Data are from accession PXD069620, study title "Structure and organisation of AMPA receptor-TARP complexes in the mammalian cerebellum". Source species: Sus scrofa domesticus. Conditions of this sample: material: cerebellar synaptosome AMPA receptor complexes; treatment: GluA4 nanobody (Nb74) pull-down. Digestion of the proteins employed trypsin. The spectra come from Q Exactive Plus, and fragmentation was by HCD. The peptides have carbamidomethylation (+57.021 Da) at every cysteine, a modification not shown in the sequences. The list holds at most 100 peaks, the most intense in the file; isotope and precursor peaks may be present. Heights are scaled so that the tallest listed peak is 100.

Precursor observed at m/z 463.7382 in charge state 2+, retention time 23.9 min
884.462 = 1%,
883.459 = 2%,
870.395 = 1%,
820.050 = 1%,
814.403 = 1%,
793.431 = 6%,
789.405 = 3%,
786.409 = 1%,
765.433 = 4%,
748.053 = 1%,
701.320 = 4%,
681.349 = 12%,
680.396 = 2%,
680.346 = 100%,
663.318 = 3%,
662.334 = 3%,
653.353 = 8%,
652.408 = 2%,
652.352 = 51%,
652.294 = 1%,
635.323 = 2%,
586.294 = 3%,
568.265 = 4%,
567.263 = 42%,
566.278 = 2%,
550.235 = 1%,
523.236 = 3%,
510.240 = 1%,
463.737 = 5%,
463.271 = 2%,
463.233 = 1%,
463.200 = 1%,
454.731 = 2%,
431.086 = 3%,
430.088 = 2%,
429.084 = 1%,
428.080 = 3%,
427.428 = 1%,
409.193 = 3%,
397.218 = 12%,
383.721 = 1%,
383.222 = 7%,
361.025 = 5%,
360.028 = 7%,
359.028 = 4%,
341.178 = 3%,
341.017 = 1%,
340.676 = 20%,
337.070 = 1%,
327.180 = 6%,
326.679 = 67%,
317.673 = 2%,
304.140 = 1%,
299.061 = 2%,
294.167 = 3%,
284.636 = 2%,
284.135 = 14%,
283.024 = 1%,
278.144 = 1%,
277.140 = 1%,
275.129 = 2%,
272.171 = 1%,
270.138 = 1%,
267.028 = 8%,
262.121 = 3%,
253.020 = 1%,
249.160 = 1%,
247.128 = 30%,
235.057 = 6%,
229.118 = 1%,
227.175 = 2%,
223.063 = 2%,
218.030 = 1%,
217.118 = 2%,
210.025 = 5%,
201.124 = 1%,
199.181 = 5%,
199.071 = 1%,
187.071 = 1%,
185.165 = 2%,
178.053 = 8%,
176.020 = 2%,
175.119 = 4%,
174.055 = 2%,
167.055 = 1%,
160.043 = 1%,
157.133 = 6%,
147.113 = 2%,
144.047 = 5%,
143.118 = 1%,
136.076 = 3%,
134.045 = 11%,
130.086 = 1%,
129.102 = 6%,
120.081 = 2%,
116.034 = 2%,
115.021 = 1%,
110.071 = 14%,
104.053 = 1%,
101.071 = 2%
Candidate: HRDTGILD
Est. probability: 0.99
Theoretical neutral mass: 925.4617 Da
Precursor mass error: +0.1 ppm
Explained intensity: 61%
Residues whose order the peaks leave open: none
Fragment ions:
b6	680.346
a6	652.352
b5	567.263
y2	247.128
b6++	340.676
b5++	284.135
imm(H)	110.071
b7++	397.218
b6 M+1	681.349
y1	134.045
a6 M+1	653.353
b7	793.431
int IL-CO	199.181
p++	463.737
b5 M+1	568.265
a7	765.433
b6++ M+1	341.178
b2	294.167
y7	789.405
b6-NH3	663.318
b3	409.193
b6-H2O	662.334
int IL	227.175
p-H2O++	454.731
y1-H2O	116.034
b5++ M+1	284.636
b5-H2O++	275.129
y2-H2O	229.118
b2-NH3	277.140
b4	510.240
b5-NH3	550.235